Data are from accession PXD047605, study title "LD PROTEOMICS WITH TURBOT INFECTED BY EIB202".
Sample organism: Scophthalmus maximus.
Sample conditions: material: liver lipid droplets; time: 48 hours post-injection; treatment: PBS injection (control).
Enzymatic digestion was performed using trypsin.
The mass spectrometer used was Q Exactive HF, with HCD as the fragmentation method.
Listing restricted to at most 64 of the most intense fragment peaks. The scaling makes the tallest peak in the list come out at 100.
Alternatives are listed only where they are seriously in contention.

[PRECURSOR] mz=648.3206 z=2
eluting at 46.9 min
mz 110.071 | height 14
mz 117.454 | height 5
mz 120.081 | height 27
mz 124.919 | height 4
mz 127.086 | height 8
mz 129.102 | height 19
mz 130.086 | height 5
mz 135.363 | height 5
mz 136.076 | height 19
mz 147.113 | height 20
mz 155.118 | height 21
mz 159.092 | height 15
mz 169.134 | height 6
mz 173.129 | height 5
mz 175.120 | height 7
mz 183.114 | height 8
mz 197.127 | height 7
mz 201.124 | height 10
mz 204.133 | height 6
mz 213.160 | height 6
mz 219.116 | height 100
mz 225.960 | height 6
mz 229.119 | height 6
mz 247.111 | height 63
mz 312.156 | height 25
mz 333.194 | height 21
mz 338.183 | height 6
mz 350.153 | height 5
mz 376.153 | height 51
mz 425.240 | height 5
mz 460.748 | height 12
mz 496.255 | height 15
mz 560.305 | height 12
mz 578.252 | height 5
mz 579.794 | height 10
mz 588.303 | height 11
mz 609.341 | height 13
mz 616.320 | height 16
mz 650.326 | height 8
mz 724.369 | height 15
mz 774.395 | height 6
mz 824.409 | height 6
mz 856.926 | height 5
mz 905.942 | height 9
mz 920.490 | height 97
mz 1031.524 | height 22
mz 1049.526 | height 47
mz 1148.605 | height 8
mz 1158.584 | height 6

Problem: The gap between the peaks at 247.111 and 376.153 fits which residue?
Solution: Peak-to-peak difference 129.042; matches glutamate (E), residue mass 129.043.

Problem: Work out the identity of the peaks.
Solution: 147.11 is y1+, 333.19 is y2+, 496.26 is y3+, 609.34 is y4+, 724.37 is y5+, 920.49 is y7+, 460.75 is y7++, 1049.53 is y8+, 1148.61 is y9+, 247.11 is b2+, 376.15 is b3+, 129.10 is y1-H2O+, 130.09 is y1-NH3+, 1031.52 is y8-H2O+, 183.11 is b2-CH4SO+, 312.16 is b3-CH4SO+, 219.12 is a2+, 616.32 is precursor-CH4SO++, 169.13 is internal-PV-CO, 197.13 is internal-PV, 201.12 is internal-VE-CO, 229.12 is internal-VE, 350.15 is internal-YW, 425.24 is internal-VEPV, 588.30 is internal-PVDLY, 136.08 is imm(Y), 159.09 is imm(W)

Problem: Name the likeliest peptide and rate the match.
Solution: M[+15.9949]VEPVDLYWK (prob. 0.99)

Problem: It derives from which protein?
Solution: Methanethiol oxidase (F2P81_025367, A0A6A4RSN7), residues 155 to 164 (shared; other genes: 1).

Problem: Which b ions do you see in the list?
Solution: b2 and b3.